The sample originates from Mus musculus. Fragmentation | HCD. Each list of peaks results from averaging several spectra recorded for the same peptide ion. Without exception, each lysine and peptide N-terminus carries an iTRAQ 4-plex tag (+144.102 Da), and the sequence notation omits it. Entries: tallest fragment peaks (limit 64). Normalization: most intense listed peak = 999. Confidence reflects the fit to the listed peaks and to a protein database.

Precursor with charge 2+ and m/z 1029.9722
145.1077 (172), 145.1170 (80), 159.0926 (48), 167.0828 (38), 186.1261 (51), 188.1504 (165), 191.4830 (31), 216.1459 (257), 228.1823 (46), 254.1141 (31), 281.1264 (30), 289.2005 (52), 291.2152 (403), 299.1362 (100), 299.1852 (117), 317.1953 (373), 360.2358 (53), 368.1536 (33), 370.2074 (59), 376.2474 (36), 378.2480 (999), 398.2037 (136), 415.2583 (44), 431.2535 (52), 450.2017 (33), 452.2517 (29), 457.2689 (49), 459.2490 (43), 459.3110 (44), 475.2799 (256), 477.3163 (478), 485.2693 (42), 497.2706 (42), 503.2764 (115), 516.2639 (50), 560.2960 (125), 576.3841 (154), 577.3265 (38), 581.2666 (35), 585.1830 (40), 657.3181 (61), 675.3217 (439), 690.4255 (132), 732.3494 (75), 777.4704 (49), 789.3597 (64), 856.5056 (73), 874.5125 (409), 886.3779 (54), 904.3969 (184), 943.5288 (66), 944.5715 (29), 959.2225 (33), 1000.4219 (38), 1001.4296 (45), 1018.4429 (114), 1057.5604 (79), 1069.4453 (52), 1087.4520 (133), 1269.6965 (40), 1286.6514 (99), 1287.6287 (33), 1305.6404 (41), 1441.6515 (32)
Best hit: ATWGDGGDNS[+79.9663]PSNVVSK
Posterior probability: 0.99
Mods: phosphorylation on S10 | Molecular formula: C78[13C]6H132N23[15N]2O33P | Intensity explained: 85% | Cleavages seen: 16 of 16 | Residues the ladder does not order: none
Labelled peaks: {"291.2152": "y1", "378.2480": "y2", "477.3163": "y3", "576.3841": "y4", "690.4255": "y5", "777.4704": "y6", "874.5125": "y7", "216.1459": "b1", "317.1953": "b2", "503.2764": "b3", "560.2960": "b4", "675.3217": "b5", "732.3494": "b6", "789.3597": "b7", "904.3969": "b8", "1018.4429": "b9", "360.2358": "y2-H2O", "459.3110": "y3-H2O", "856.5056": "y7-H2O", "943.5288": "y8-H3PO4", "1057.5604": "y9-H3PO4", "1286.6514": "y12-H3PO4", "299.1852": "b2-H2O", "485.2693": "b3-H2O", "657.3181": "b5-H2O", "886.3779": "b8-H2O", "1000.4219": "b9-H2O", "1087.4520": "b10-H3PO4", "188.1504": "a1", "289.2005": "a2", "475.2799": "a3", "281.1264": "int(PSN-H2O)", "299.1362": "int(PSN)", "398.2037": "int(PSNV)", "497.2706": "int(PSNVV)", "159.0926": "immonium W", "145.1077": "whole tag", "1001.4296": "b9-H2O 13C"}